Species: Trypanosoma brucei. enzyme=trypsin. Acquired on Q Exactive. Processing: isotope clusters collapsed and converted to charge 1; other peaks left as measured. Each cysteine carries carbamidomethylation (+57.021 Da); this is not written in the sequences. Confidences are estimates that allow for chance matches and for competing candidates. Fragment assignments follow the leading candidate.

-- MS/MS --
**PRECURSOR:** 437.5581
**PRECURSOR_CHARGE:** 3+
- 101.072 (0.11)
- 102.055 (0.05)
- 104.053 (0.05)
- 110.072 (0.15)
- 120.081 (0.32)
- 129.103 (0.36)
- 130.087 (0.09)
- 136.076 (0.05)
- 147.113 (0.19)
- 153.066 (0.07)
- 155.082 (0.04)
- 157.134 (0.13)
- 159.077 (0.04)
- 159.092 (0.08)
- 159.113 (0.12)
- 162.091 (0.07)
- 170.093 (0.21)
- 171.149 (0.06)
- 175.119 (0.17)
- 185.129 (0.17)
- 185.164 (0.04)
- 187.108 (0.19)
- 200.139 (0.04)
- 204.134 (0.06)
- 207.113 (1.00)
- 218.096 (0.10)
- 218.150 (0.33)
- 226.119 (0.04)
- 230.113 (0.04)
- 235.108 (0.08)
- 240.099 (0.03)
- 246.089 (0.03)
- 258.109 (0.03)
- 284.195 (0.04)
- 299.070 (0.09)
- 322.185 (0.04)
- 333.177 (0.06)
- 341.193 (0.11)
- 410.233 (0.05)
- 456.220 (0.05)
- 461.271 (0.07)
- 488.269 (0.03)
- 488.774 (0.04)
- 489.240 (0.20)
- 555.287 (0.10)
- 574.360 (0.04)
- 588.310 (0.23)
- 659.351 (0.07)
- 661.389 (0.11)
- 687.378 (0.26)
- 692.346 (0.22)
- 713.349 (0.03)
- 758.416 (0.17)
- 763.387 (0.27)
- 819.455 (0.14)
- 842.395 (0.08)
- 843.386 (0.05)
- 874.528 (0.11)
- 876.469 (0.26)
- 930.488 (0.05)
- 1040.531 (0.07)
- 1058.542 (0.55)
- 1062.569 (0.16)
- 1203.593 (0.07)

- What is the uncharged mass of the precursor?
  With 1.00728 as the proton mass, (m/z − 1.00728) × 3 = 1309.652 Da.

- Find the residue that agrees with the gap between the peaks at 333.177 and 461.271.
  Measured gap 128.094 versus residue mass 128.095: a match to lysine (K).

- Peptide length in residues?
  Number of residues: 12.

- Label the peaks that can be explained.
  imm Q (101.072) | imm E (102.055) | imm F (120.081) | y1-H2O (129.103) | y1-NH3 (130.087) | y1 (147.113) | y2-H2O (200.139) | a2 (207.113) | y2 (218.150) | b2 (235.108) | y3 (333.177) | y8 2+ (410.233) | y4 (461.271) | y5 (574.360) | y6 (661.389) | y8 (819.455) | y9-H2O (930.488) | y10-H2O (1058.542)

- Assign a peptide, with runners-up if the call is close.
  SFQESASIKDAK (confidence 0.99)

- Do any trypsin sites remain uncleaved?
  n = 1; after K9.

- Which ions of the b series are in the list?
  b2.

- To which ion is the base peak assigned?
  That peak, m/z 207.113, is a2: the first 2 residues (SF), charge 1+, minus CO.